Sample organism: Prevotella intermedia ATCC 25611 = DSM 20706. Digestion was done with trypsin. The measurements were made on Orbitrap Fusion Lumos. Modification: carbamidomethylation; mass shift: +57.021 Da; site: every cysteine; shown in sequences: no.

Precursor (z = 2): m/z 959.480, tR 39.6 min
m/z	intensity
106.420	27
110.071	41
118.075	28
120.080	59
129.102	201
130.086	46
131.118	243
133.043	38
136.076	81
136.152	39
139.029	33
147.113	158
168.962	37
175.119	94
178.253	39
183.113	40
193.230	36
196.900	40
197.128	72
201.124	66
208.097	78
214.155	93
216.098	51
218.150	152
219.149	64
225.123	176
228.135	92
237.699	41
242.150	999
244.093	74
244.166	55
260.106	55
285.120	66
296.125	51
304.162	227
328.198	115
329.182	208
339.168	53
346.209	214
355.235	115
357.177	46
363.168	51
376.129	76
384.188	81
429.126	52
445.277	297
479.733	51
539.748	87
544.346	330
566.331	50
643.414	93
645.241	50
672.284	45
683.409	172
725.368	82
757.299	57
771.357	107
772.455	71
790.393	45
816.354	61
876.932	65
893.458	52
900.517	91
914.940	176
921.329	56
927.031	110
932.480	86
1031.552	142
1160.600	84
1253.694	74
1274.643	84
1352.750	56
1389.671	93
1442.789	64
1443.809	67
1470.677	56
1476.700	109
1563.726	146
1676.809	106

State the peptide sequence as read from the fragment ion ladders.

Given a precursor m/z of 959.480 and a charge of 2+, the neutral mass equals 1916.945 Da.

Here is the y series, read from the C-terminus and starting from water plus a proton (19.018):
y1 147.113: +128.095 = K
y2 218.150: +71.037 = A
y3 346.209: +128.059 = Q
y4 445.277: +99.068 = V
y5 544.346: +99.069 = V
y6 643.414: +99.068 = V
y7 772.455: +129.041 = E
y8 900.517: +128.062 = Q
y9 1031.552: +131.035 = M
y10 1160.600: +129.048 = E
y11 1274.643: +114.043 = N
y12 1389.671: +115.028 = D
y13 1476.700: +87.029 = S
y14 1563.726: +87.026 = S
y15 1676.809: +113.083 = L/I
From: last y ion; to: whole peptide (MH+); difference: 241.14 = a gap (could be L/I + Q, in either order)

From a start of one proton (1.007), the b ions read from the N-terminal end:
b2 242.150: +241.143 = a gap (could be L/I + Q, in either order)
b3 355.235: +113.085 = L/I

Partial sequence: <gap 241.143>LSSDNEMQEVVVQAK. Mass does not tell L from I, so L stands for either.

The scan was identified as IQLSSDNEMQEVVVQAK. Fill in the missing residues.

The gap of 241.143 is IQ, calculated 241.143.
Whole peptide: calculated 1916.951 Da, measured 1916.945.

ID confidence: 99%
Annotation: b2 242.150 | y5 544.346 | y4 445.277 | y3 346.209 | y3-NH3 329.182 | y1-H2O 129.102 | b2-NH3 225.123 | y1 147.113 | y2 218.150 | y14 1563.726 | y9 1031.552 | y3-H2O 328.198 | b3 355.235 | y13 1476.700 | y15 1676.809 | y6 643.414 | a2 214.155 | y12 1389.671 | VQ internal 228.135 | y8 900.517 | y11 1274.643 | y10 1160.600 | NE internal 244.093 | y7 772.455 | y2-NH3 201.124 | MQ internal 260.106 | QEV-H2O internal 339.168 | NE-CO internal 216.098 | y1-NH3 130.086 | QEV internal 357.177